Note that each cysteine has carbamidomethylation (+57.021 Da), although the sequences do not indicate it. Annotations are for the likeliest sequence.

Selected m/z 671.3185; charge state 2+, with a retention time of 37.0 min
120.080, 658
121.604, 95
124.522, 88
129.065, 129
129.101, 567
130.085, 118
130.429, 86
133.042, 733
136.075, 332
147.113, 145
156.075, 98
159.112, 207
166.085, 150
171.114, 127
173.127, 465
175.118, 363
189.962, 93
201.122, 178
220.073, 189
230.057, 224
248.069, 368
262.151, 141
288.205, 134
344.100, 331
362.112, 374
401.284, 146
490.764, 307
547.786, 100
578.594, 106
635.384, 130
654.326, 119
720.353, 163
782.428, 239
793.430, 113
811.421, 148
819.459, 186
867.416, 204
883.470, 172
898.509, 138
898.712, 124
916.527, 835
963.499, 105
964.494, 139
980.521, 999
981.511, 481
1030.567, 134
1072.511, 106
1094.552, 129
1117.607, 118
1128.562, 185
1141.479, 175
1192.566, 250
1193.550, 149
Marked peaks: y1 +R 175.118; y2 +I 288.205; y3 +I 401.284; y5 +SF 635.384; y6 +M[Oxidation] 782.428; y7 +T 883.470; y8 +P 980.521; y8^2 490.764; y9 +N 1094.552; y9^2 547.786; b2 +CS 248.069; b3 +N 362.112; y8-CH4SO 916.527; y8-NH3 963.499; y9-CH4SO 1030.567; b2-H2O 230.057; b3-H2O 344.100; a1 133.042; a2 220.073; imm(F) 120.080
First choice: CSNPTM[Oxidation]SFIIR
Match confidence: very high
Chemical formula: C56H92N16O18S2
Calculated mass: 1340.6217 Da
Share of listed intensity explained: 53%
Backbone bonds with an ion: 8 of 10
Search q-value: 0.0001
Precursor neutral mass: 1340.622 Da

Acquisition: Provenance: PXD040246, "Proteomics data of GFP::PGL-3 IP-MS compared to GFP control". The origin of the sample is Caenorhabditis elegans. The sample: material: embryos; treatment: heat stress (26 °C); extract: GFP-Trap immunoprecipitation. enzyme=trypsin. The fragmentation method was HCD, and the measurements were made on Orbitrap Exploris 480.